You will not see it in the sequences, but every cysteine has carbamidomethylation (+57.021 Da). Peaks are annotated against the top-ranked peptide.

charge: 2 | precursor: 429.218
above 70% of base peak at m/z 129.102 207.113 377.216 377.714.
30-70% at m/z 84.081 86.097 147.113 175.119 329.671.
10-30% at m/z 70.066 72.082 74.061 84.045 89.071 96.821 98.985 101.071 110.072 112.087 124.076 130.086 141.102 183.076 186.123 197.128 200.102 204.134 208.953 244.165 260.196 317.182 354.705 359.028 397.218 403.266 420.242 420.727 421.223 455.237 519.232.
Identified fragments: 147.113 y1+ +K, 204.134 y2+ +G, 329.671 y6++, 200.102 b2+ +AQ, 129.102 y1-H2O+, 130.086 y1-NH3+, 186.123 y2-H2O+, 183.076 b2-NH3+, 397.218 p-CH4SO++, 84.045 imm(Q-NH3), 84.081 imm(K-NH3), 86.097 imm(L/I), 101.071 imm(Q), 110.072 imm(H)
Call: AQHLGM(+15.99)GK
Probability correct: 0.90
Lower-ranked matches: n/a
Modified residues: oxidation on M6 | Chemical formula: C35H60N12O11S | Matched intensity: 38%

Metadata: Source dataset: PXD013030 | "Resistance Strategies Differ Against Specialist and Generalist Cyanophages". Conditions of this sample: organism: Synechococcus; treatment: uninfected. Protease: trypsin. Measured on Q Exactive (HCD).